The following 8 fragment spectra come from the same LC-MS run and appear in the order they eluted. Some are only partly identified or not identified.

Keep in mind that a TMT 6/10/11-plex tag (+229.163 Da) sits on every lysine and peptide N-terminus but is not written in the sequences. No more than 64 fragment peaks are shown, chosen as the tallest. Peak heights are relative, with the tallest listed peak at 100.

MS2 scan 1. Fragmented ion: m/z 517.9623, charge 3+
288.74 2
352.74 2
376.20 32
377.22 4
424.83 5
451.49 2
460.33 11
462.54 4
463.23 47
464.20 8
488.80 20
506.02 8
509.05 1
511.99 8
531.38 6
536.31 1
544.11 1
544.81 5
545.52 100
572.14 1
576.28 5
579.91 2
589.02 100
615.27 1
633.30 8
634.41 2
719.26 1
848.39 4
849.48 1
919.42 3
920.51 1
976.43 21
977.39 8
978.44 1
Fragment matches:
545.52	b9^2+
589.02	b10^2+
463.23	y2
376.20	y1
976.43	b8
488.80	b8^2+
460.33	b7^2+
633.30	y4
464.20	y2 isotope
511.99	prec-H2O^3+
977.39	b8 isotope
424.83	b6^2+
576.28	y3
377.22	y1 isotope
848.39	b6
919.42	b7
579.91	b10-H2O^2+
634.41	y4 isotope
849.48	b6 isotope
920.51	b7 isotope
ID: GVGEFEAGISK
Conf.: near certain, 99%
Modified residues: only the fixed ones | Precursor mass error: -3.8 ppm | Intensity explained: 92% | Neutral mass: 1550.865 Da | Order not fixed by the main ion series: G1-E6

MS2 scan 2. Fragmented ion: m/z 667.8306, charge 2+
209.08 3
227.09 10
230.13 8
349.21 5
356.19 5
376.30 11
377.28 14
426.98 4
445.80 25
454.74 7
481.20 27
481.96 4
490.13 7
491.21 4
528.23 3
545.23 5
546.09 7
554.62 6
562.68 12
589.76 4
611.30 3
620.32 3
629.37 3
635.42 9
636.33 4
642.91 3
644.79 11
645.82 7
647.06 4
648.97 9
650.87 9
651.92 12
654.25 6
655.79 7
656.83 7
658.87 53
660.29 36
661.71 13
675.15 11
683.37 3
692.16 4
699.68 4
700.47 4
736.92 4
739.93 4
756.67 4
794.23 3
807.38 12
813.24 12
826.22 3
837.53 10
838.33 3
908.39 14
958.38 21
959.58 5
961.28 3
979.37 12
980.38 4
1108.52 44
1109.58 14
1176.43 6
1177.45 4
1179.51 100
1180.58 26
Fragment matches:
1179.51	b9
658.87	prec-H2O^2+
1108.52	b8
660.29	b4
1180.58	b9 isotope
958.38	y9
377.28	b1
908.39	b6
1109.58	b8 isotope
807.38	b5
979.37	b7
675.15	y6
227.09	y2
356.19	y3
545.23	b3
349.21	a1
980.38	b7 isotope
528.23	y5
209.08	y2-H2O
ID: FPADFTAEAH
Conf.: near certain, 99%
Modified residues: only the fixed ones | Precursor mass error: -2.9 ppm | Intensity explained: 55% | Neutral mass: 1333.647 Da | Order not fixed by the main ion series: P2-A3

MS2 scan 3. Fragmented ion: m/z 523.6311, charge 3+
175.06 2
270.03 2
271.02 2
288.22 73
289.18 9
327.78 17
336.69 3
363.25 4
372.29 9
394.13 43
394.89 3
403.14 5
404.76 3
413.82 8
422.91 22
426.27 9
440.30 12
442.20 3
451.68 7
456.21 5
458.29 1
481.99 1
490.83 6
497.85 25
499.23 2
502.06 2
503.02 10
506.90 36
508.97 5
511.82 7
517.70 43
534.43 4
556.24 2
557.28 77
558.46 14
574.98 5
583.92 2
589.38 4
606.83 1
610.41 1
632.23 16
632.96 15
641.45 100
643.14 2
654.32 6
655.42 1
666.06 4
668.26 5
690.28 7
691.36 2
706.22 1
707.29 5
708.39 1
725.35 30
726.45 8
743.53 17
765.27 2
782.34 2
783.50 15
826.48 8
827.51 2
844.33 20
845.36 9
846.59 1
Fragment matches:
641.45	b11^2+
557.28	b3
288.22	y2
517.70	prec-H2O^3+
506.90	y10^2+
725.35	b5
497.85	y10-H2O^2+
422.91	y8^2+
844.33	y8
327.78	y6-H2O^2+ or b4^2+
743.53	y7
632.23	b11-H2O^2+
558.46	b3 isotope
440.30	b7-H2O^2+
372.29	y7^2+
845.36	y8 isotope
726.45	b5 isotope
826.48	b6
413.82	b6^2+ or y8-H2O^2+
490.83	b8^2+
403.14	y3
574.98	b10-H2O^2+
534.43	b9^2+
589.38	y5
404.76	b6-H2O^2+
336.69	y6^2+
442.20	b2
583.92	b10^2+
827.51	b6 isotope
175.06	y1
ID: VIDPATAT[Dehydrated]SVDLR
Conf.: likely, 75%
Neutral mass: 1567.871 Da

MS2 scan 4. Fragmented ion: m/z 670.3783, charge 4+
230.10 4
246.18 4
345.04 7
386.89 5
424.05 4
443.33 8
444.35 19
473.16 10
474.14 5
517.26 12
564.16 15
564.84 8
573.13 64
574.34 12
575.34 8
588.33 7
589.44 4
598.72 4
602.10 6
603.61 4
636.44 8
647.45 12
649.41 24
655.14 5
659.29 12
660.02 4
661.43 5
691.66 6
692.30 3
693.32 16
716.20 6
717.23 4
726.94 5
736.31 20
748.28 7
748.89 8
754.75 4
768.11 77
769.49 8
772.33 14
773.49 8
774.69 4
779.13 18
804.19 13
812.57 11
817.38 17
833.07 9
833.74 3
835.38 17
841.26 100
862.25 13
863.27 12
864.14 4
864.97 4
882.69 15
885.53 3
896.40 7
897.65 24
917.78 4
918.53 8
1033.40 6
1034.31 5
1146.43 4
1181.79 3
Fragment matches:
768.11	b13^2+
573.13	y6^2+
897.65	y12^2+
736.31	y16^3+
444.35	y4^2+
779.13	y18^3+
693.32	y15^3+
772.33	b6
862.25	y11^2+
659.29	b5
812.57	y10^2+ or y3-H2O
473.16	y2 or b3
748.89	y9^2+
773.49	b6 isotope
345.04	b1
896.40	b15^2+
602.10	b4
885.53	b7
ID: DAGEGLLAVQITDQEGKPK + a sodium ion in place of a proton (+21.982 Da) (site open)
Conf.: very likely, 90%
Neutral mass: 2677.484 Da

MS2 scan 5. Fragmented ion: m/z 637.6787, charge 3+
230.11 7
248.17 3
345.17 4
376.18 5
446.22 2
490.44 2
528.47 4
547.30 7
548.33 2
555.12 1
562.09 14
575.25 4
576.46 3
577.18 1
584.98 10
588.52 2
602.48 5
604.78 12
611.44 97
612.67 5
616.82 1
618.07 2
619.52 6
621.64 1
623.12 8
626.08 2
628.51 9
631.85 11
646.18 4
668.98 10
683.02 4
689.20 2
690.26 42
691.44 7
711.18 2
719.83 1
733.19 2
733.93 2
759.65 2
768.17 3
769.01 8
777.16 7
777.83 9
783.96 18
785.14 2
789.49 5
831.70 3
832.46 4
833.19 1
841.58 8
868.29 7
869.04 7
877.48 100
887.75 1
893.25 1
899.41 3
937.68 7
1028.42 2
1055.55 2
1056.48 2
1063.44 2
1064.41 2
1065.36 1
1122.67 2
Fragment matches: no ion series assigned
ID: no peptide assigned
Neutral mass: 1910.014 Da

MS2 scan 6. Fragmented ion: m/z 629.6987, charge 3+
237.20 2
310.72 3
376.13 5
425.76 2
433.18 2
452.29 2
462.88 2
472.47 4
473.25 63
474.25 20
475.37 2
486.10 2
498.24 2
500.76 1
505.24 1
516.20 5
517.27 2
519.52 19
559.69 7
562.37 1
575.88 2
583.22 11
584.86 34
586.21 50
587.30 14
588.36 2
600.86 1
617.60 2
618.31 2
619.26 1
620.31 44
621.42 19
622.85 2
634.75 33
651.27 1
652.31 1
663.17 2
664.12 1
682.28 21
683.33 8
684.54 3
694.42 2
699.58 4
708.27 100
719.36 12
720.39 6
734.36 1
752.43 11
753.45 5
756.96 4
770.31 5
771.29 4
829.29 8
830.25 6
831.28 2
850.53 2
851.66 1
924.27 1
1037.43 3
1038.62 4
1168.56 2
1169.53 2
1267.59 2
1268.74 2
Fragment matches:
708.27	b11^2+ or y11^2+
473.25	y2
586.21	b3
620.31	y3
584.86	b9^2+
634.75	b10^2+
474.25	y2 isotope
519.52	b8^2+
621.42	y3 isotope
587.30	b3 isotope
719.36	y4
752.43	b5-H2O
683.33	b4
720.39	y4 isotope
770.31	b5
376.13	y1
753.45	b5-H2O isotope
1037.43	b8
310.72	y3^2+
1168.56	b9
850.53	y5
1169.53	b9 isotope
1267.59	b10
1268.74	b10 isotope
851.66	y5 isotope
ID: DQIPSPGLMVFPK
Conf.: near certain, 99%
Modified residues: only the fixed ones | Precursor mass error: +0.1 ppm | Intensity explained: 79% | Neutral mass: 1886.074 Da | Order not fixed by the main ion series: D1-I3, P6-L8

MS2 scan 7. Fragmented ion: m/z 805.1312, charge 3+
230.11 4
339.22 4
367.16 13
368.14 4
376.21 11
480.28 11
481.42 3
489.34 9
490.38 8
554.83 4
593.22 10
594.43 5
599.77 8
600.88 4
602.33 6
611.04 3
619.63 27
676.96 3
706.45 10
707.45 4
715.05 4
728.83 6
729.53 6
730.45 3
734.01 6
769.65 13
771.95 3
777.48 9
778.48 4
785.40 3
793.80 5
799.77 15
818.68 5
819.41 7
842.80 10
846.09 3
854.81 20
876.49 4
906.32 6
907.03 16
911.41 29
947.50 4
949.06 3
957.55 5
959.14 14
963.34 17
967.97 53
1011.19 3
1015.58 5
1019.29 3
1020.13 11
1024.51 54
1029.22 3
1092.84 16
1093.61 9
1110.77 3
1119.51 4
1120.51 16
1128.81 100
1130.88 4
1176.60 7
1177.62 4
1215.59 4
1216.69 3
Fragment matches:
1024.51	y16^2+
967.97	y15^2+
911.41	y14^2+
619.63	y8^2+
854.81	y13^2+
963.34	b15^2+
367.16	b1
769.65	y11^2+
480.28	b2
376.21	y1
842.80	b13^2+
706.45	b4
593.22	b3
777.48	b5
489.34	y2
1176.60	b9
602.33	y3
734.01	y10^2+
728.83	b11^2+
957.55	y6
876.49	b6
1177.62	b9 isotope
554.83	y7^2+
339.22	a1
707.45	b4 isotope
947.50	b7
368.14	b1 isotope
778.48	b5 isotope
785.40	b12^2+
676.96	y9^2+
481.42	b2 isotope
ID: HILLAVANDEELNQLLK + a sodium ion in place of a proton (+21.982 Da) (site open)
Conf.: very likely, 90%
Neutral mass: 2412.372 Da

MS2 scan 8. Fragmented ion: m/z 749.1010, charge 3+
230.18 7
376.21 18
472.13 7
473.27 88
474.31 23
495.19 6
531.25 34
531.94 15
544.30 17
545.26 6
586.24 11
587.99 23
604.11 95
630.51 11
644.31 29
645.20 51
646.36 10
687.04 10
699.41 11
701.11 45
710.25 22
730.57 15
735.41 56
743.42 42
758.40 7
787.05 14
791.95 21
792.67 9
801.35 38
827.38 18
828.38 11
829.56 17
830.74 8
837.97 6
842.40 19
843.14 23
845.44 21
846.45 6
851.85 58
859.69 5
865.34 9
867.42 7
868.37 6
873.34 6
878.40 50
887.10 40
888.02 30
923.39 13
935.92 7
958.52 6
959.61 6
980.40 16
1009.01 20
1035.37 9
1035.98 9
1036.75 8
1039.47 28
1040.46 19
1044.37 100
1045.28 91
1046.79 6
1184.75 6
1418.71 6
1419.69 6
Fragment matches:
473.27	y2
851.85	b15^2+
735.41	b13-H2O^2+
645.20	y4
701.11	b12^2+
743.42	prec-H2O^3+
887.10	b16^2+
801.35	b14^2+
531.25	b9^2+
644.31	b11^2+
474.31	y2 isotope
587.99	b10^2+
710.25	y11^2+
791.95	b14-H2O^2+
845.44	y6
842.40	b15-H2O^2+
827.38	b7
376.21	y1
544.30	y3
980.40	y17^2+
923.39	y16^2+
699.41	b6
586.24	b5
828.38	b7 isotope
646.36	y4 isotope
935.92	b17^2+
472.13	b3
758.40	y5
1419.69	y11 isotope
846.45	y6 isotope
545.26	y3 isotope
1184.75	y9
958.52	y7
1418.71	y11
ID: GNAGGIQPDLLISLTAPK, carrying a sodium ion in place of a proton (+21.982 Da) at an undetermined site
Conf.: very likely, 90%
Neutral mass: 2244.281 Da

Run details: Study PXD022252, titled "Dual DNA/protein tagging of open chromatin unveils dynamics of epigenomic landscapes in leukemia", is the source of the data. Source species: Homo sapiens. The study introduces iDAPT, a combined transposase/peroxidase method that tags DNA and proteins at accessible chromatin, and uses iDAPT-MS to identify proteins bound to open chromatin. It was applied to human leukemia cell lines, including granulocytic differentiation of acute promyelocytic leukemia cells. Conditions are multiplexed by TMT labelling within each run. Biotin-labelled nuclear lysates enriched on streptavidin beads, on-bead LysC/trypsin digestion, TMT labelling, pooling, basic reversed-phase fractionation into 24 fractions; nanoLC on Accucore C18, Orbitrap Fusion with SPS-MS3 TMT quantification. Sample details: material: nuclear lysate; extract: streptavidin enrichment of biotin-tagged chromatin proteins. The peptides result from digestion with trypsin. Note that the data were acquired on LTQ Orbitrap with CID fragmentation. MS2 resolution: low (0.5 m/z tolerance).